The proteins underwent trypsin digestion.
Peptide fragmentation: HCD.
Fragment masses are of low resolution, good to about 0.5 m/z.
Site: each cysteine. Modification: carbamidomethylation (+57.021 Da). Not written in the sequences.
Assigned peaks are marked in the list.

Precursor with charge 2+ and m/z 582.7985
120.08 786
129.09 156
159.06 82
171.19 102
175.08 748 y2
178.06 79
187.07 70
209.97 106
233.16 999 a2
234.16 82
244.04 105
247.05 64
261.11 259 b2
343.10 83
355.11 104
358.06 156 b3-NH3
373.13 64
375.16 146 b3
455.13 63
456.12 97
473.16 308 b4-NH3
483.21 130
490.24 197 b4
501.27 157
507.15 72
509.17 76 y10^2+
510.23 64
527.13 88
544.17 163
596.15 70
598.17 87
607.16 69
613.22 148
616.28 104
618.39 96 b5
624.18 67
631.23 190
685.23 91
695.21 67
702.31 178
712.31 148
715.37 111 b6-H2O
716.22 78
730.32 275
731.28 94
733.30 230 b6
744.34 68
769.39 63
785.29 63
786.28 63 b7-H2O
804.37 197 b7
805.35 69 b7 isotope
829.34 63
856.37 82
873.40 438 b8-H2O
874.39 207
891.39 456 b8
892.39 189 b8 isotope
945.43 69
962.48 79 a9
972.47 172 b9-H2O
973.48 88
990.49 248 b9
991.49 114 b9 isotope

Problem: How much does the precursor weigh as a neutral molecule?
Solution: 1163.582 Da, found by subtracting 1.00728 from the m/z and multiplying the difference by 2.

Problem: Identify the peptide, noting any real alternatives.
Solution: FINDKDASVVG (0.99)

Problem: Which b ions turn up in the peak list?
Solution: b2, b3, b4, b5, b6, b7, b8 and b9.

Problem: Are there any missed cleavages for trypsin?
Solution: Missed cleavage count: 1; located after K5.